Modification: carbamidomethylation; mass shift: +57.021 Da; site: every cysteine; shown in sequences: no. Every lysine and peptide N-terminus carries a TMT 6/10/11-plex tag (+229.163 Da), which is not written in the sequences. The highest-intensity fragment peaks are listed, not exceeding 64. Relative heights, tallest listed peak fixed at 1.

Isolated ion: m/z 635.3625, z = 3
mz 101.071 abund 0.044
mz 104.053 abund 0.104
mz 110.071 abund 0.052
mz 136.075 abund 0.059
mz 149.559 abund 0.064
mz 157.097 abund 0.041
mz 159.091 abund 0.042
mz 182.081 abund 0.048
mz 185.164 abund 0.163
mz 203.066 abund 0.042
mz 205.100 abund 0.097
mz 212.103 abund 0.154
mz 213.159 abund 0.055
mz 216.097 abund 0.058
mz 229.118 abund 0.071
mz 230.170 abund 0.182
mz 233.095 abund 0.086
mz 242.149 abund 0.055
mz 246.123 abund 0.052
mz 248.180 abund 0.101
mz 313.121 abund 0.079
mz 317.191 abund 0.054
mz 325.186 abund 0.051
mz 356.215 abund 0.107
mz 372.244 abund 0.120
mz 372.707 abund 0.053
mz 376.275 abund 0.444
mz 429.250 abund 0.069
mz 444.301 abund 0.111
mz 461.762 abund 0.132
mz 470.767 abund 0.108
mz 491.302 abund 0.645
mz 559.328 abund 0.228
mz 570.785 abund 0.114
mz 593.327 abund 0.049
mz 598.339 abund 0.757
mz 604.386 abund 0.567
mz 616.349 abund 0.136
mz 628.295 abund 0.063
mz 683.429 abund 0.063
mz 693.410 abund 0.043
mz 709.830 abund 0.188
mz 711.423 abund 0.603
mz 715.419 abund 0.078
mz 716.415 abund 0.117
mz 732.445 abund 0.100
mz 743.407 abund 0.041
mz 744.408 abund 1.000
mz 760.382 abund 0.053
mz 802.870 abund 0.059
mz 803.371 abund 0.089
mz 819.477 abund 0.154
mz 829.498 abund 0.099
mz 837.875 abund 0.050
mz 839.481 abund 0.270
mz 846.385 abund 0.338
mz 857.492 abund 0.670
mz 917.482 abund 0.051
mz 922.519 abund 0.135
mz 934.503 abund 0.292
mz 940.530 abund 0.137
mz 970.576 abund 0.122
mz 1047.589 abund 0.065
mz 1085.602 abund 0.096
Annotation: 376.28: y1; 491.30: y2; 604.39: y3; 732.45: y4; 819.48: y5; 934.50: y6; 1047.59: y7; 444.30: b2; 559.33: b3; 616.35: b4; 744.41: b5; 857.49: b6; 970.58: b7; 1085.60: b8; 715.42: y4-NH3; 917.48: y6-NH3; 598.34: b4-H2O; 839.48: b6-H2O; 716.42: a5; 829.50: a6; 203.07: internal DS; 216.10: internal SQ; 229.12: internal LN[+0.9840]; 242.15: internal QI; 101.07: imm. Q; 230.17: cleaved tag
Assignment: TLN[+0.9840]GQIIDSQLDK, probability 99%
Chemical formula: C77[13C]8H144N18[15N]2O28 | Calculated mass: 1903.0668 Da | Precursor mass error: -0.6 ppm | Backbone bonds with an ion: 11 of 12 | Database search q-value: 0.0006 | Species: Chaetomium thermophilum | Measured neutral mass: 1903.066 Da | Residues whose order the peaks leave open: T1-L2

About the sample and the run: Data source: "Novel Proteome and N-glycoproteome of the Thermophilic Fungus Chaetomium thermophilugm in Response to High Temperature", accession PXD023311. This one is from Thermochaetoides thermophila. The sample: strain: CGMCC 3.17990; material: mycelium; medium: CCM medium; time: 3 days growth; temperature: 30, 50 and 55 °C mixed in one TMT set; fraction: 12. Digestion: trypsin. These are HCD spectra acquired on Q Exactive Plus.